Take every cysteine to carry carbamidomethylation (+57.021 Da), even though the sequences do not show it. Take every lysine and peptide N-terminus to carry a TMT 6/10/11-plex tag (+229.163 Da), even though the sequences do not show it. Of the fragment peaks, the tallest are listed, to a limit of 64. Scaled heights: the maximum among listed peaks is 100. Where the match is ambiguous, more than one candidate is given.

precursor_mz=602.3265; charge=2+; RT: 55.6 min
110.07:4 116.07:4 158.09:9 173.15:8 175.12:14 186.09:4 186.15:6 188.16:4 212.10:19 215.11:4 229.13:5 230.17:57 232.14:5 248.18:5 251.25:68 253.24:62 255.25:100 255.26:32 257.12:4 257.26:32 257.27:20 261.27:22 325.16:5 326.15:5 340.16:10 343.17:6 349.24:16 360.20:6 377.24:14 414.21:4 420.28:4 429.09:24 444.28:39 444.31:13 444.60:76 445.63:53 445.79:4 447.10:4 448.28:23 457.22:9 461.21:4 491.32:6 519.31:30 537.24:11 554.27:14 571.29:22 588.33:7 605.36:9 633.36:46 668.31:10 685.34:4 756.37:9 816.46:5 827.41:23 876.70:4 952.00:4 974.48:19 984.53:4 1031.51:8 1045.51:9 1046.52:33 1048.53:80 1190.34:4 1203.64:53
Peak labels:
y1 +R	175.12
y2 +G	232.14
y3 +Q	360.20
y5 +PN	571.29
y6 +N	685.34
y6++	343.17
y7 +A	756.37
y8 +A	827.41
y8++	414.21
b1 +F	377.24
b2 +A	448.28
b3 +A	519.31
b4 +N	633.36
y1-NH3	158.09
y2-NH3	215.11
y4-NH3	457.22
y5-NH3	554.27
y6-NH3	668.31
a1	349.24
a2	420.28
a3	491.32
a4	605.36
parent	1203.64
AAN internal	257.12
NPN internal	326.15
PNQ internal	340.16
cleaved tag	230.17
Putative peptide: FAANPNQGR (0.99)
Modified residues: only the fixed ones
Monoisotopic mass: 1202.6359 Da
Mass error: +2.1 ppm
Explained intensity: 34%
Order not shown by the fragments: P5-N6

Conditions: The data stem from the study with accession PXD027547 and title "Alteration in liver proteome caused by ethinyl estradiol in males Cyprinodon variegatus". Species of origin: Cyprinodon variegatus. The proteins were cleaved with trypsin. For these measurements the instrument was LTQ Orbitrap Elite.